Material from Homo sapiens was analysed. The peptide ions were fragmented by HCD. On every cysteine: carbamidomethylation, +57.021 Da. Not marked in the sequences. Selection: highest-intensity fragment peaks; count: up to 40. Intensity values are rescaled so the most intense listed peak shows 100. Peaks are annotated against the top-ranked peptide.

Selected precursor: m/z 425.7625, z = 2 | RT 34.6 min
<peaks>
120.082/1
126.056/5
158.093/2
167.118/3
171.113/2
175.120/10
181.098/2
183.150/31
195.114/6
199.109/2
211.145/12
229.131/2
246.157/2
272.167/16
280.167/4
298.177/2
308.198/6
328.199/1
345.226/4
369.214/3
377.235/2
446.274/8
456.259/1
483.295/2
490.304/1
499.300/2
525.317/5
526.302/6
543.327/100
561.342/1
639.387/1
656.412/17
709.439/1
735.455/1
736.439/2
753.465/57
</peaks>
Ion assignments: y1-NH3 (158.09); a2 (167.12); internal-VA (171.11); y1 (175.12); internal-PT-H2O (181.10); internal-PL-CO (183.15); b2 (195.11); internal-PT (199.11); internal-PL (211.15); y2-NH3 (229.13); y2 (246.16); y5 2+ (272.17); internal-PTV-H2O (280.17); internal-PTV (298.18); b3 (308.20); y3-NH3 (328.20); y3 (345.23); internal-PTVA (369.21); y7 2+ (377.24); y4 (446.27); y5-H2O (525.32); y5-NH3 (526.30); y5 (543.33); y6-NH3 (639.39); y6 (656.41); y7-H2O (735.46); y7-NH3 (736.44); y7 (753.47)
Sequence: PPLPTVAR
Confidence: 99%
Runners-up: none found
PTMs: none
Molecular formula: C39H67N11O10
Backbone bonds with an ion: 7 of 7
From protein: Serine/threonine-protein phosphatase 6 regulatory subunit 2 (PPP6R2, O75170)
Position in protein: 853-860
Organism: Homo sapiens
Measured neutral mass: 849.510 Da
Residues whose order the peaks leave open: none